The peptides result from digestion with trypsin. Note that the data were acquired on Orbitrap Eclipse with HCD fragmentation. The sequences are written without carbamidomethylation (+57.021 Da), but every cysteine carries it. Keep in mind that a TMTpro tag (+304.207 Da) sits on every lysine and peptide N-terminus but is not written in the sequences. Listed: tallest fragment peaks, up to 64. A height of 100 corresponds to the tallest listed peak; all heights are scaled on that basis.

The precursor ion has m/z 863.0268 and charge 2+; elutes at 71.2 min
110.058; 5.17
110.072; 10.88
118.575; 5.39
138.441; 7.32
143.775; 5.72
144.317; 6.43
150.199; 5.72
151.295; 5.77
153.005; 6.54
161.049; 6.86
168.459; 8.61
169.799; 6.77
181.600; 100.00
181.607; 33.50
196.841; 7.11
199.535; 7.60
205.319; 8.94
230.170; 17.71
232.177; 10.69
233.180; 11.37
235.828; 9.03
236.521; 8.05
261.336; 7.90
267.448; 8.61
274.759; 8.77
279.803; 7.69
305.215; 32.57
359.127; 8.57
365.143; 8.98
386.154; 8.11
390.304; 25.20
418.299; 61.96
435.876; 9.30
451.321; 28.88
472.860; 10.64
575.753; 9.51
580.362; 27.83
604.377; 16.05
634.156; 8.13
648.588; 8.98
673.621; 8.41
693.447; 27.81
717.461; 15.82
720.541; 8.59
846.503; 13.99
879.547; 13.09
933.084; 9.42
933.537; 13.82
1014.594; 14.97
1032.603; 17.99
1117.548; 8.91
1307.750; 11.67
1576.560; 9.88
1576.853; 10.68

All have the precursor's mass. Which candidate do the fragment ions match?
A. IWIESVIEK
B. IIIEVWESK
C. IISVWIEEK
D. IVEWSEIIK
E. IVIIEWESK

Option A: IWIESVIEK. Per candidate, the matched b and y ions number 11 for A, 3 for B, 4 for C, 3 for D and 3 for E.

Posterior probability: 0.99
Fragment annotation:
* 451.321 = y1 +K
* 580.362 = y2 +E
* 693.447 = y3 +I
* 879.547 = y5 +SV
* 1307.750 = y8 +WIE
* 418.299 = b1 +I
* 604.377 = b2 +W
* 717.461 = b3 +I
* 846.503 = b4 +E
* 933.537 = b5 +S
* 1032.603 = b6 +V
* 1014.594 = b6-18
* 390.304 = a1
* 305.215 = tag ion